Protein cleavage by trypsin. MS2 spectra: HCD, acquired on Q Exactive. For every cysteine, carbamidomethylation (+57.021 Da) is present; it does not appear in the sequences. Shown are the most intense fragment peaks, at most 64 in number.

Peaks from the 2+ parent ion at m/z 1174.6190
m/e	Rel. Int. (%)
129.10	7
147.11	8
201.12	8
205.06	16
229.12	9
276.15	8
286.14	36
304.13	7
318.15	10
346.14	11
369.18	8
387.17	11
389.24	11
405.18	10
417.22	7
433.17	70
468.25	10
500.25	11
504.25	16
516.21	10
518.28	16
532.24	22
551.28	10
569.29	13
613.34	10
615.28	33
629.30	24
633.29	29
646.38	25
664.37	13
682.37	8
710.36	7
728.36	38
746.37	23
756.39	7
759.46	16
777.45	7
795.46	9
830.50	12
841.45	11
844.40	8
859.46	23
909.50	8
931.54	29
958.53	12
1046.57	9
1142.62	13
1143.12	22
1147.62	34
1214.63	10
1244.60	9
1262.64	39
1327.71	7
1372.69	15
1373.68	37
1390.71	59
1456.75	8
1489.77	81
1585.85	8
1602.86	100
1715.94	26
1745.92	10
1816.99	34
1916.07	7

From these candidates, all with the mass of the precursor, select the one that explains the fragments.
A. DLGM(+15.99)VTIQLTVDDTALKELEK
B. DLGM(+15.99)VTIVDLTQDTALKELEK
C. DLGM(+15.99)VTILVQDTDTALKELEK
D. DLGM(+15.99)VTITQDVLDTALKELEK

Option C: DLGM(+15.99)VTILVQDTDTALKELEK. Ion matches (b and y): 20 for A, 20 for B, 25 for C and 20 for D.

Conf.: 99%
Fragment matches:
| m/z | ion |
|---|---|
| 129.10 | y(1)-H2O |
| 147.11 | y(1) |
| 201.12 | a(2) |
| 205.06 | internal-GM(+15.99) |
| 229.12 | b(2) |
| 276.15 | y(2) |
| 286.14 | b(3) |
| 304.13 | internal-GM(+15.99)V |
| 318.15 | internal-LGM(+15.99) |
| 369.18 | b(4)-CH4SO |
| 389.24 | y(3) |
| 405.18 | a(4) |
| 417.22 | internal-LGM(+15.99)V |
| 433.17 | b(4) |
| 468.25 | b(5)-CH4SO |
| 504.25 | a(5) |
| 518.28 | y(4) |
| 532.24 | b(5) |
| 569.29 | b(6)-CH4SO |
| 615.28 | b(6)-H2O |
| 633.29 | b(6) |
| 646.38 | y(5) |
| 682.37 | b(7)-CH4SO |
| 728.36 | b(7)-H2O |
| 746.37 | b(7) |
| 759.46 | y(6) |
| 795.46 | b(8)-CH4SO |
| 830.50 | y(7) |
| 841.45 | b(8)-H2O |
| 859.46 | b(8) |
| 931.54 | y(8) |
| 958.53 | b(9) |
| 1046.57 | y(9) |
| 1142.62 | precursor-CH4SO^2 |
| 1143.12 | precursor-CH4SO^2 M+1 |
| 1147.62 | y(10) |
| 1262.64 | y(11) |
| 1372.69 | y(12)-H2O |
| 1373.68 | y(12)-NH3 |
| 1390.71 | y(12) |
| 1489.77 | y(13) |
| 1602.86 | y(14) |
| 1715.94 | y(15) |
| 1816.99 | y(16) |
| 1916.07 | y(17) |